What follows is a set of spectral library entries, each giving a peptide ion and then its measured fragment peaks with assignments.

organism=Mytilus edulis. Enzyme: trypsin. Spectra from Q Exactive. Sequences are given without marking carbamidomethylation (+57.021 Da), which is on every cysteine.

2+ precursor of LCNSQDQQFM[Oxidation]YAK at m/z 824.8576
120.08,0.081 "F immonium"
129.10,0.342 "y1-H2O"
130.09,0.199 "y1-NH3"
131.12,0.874
133.04,0.118 "C(cam) immonium"
136.07,0.191 "Y immonium"
147.11,0.286 "y1"
157.13,0.107
175.12,0.226
218.15,0.322 "y2"
226.12,0.088
230.06,0.205
246.13,0.354 "a2"
257.09,0.345
258.05,0.093
261.15,0.110
274.12,1.000 "b2"
275.08,0.395 "internal CN"
302.11,0.102
313.11,0.079
344.10,0.082 "internal CNS-H2O"
345.09,0.080
362.11,0.228 "internal CNS"
372.15,0.096 "internal QDQ"
381.21,0.442 "y3"
388.16,0.095 "b3"
406.14,0.074
464.25,0.355
465.17,0.189
475.19,0.172 "b4"
528.25,0.533 "y4"
534.20,0.086
588.17,0.085
611.32,0.313 "y5-CH4SO"
675.31,0.579 "y5"
722.35,0.097
739.38,0.253 "y6-CH4SO"
760.38,0.074
786.35,0.182 "y6-NH3"
803.37,0.293 "y6"
807.39,0.098
850.41,0.175
867.43,0.234 "y7-CH4SO"
875.40,0.103
914.40,0.374 "y7-NH3"
931.43,0.380 "y7"
939.41,0.088
982.45,0.527 "y8-CH4SO"
1046.46,0.525 "y8"
1047.45,0.217
1093.48,0.173
1110.51,0.231 "y9-CH4SO"
1157.49,0.100 "y9-NH3"
1174.50,0.100 "y9"
1175.51,0.186
1197.56,0.378
1261.55,0.335 "y10"
1294.58,0.262
1311.60,0.506
1358.57,0.082 "y11-NH3"
1359.55,0.080
1375.58,0.275 "y11"
1376.60,0.289
1482.58,0.100
Probability correct: 99%

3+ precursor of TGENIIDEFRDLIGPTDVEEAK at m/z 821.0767
200.14,0.210 "y2-H2O"
201.12,0.091 "y2-NH3"
218.15,0.374 "y2"
226.08,0.171 "internal EN-H2O"
228.13,0.104 "internal NI"
229.12,0.105 "internal ID"
244.09,0.176 "internal EN"
270.11,0.094 "b3-H2O"
288.12,0.268 "b3"
301.11,0.193 "internal GEN"
314.13,0.120 "internal PTD"
329.18,0.237 "y3-H2O"
347.19,0.120 "y3"
357.14,0.143
371.15,0.179 "internal GPTD"
384.15,0.099 "b4-H2O"
385.13,0.201 "b4-NH3"
402.16,0.545 "b4"
444.72,0.098 "y8^2"
458.22,0.097 "y4-H2O"
470.22,0.340
476.23,0.259 "y4"
480.21,0.116
487.25,0.241 "a5"
498.22,0.237 "b5-NH3"
515.25,0.333 "b5"
575.30,0.387 "y5"
583.31,0.096
645.80,0.099 "b11^2"
663.27,0.121
690.33,0.218 "y6"
728.31,0.104
774.42,0.095
776.36,0.350
791.37,0.189 "y7"
795.41,0.203 "y14^2"
859.93,0.252 "y15^2"
888.43,0.379 "y8"
889.43,0.652
917.44,0.484 "y16^2"
945.45,1.000 "y9"
973.99,0.850 "y17^2"
1002.52,0.402
1030.52,0.149 "y18^2"
1031.02,0.248 "y18^2+i"
1058.53,0.211 "y10"
1059.54,0.315
1087.55,0.193 "y19^2"
1115.58,0.132
1144.56,0.145
1172.61,0.097
1229.65,0.112
1259.59,0.227
1286.65,0.108 "y12"
1290.58,0.193 "b11"
1358.67,0.146
1372.66,0.343
1403.68,0.139 "b12"
1488.73,0.118
1573.78,0.128 "b14"
1600.79,0.131
1617.75,0.100
1729.83,0.128
1730.82,0.154
Probability correct: 99%

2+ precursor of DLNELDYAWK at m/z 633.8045
88.04,0.085 "a1"
102.05,0.079 "E immonium"
110.07,0.157
120.08,0.298
129.10,0.167 "y1-H2O"
130.09,0.088 "y1-NH3"
136.08,0.433 "Y immonium"
141.10,0.083
143.12,0.545
147.11,0.150 "y1"
156.10,0.046
159.09,0.153 "W immonium"
171.11,0.385
175.12,0.085
183.11,0.073
185.16,0.278
199.18,0.113
201.12,1.000 "a2"
213.09,0.047
213.16,0.152
216.10,0.050
226.08,0.069
229.12,0.288 "b2"
231.11,0.054
235.11,0.058
244.09,0.117
249.12,0.127
277.12,0.120
282.12,0.172
283.15,0.077
284.20,0.124
305.13,0.086
311.14,0.058
333.19,0.245 "y2"
342.20,0.060
343.16,0.049 "b3"
350.13,0.056 "internal DYA"
353.16,0.051
355.12,0.115
404.23,0.102 "y3"
422.17,0.059
440.18,0.052
442.19,0.058
463.22,0.046 "internal LDYA"
472.20,0.073 "b4"
499.21,0.077
515.15,0.051
517.22,0.059
567.29,0.165 "y4"
607.32,0.086
613.37,0.047
659.24,0.147
677.25,0.226
682.32,0.139 "y5"
795.40,0.149 "y6"
827.46,0.052
844.29,0.064
924.45,0.067 "y7"
940.37,0.057
941.36,0.057
958.36,0.100
959.36,0.101
1038.49,0.134 "y8"
1039.51,0.103
Probability correct: 99%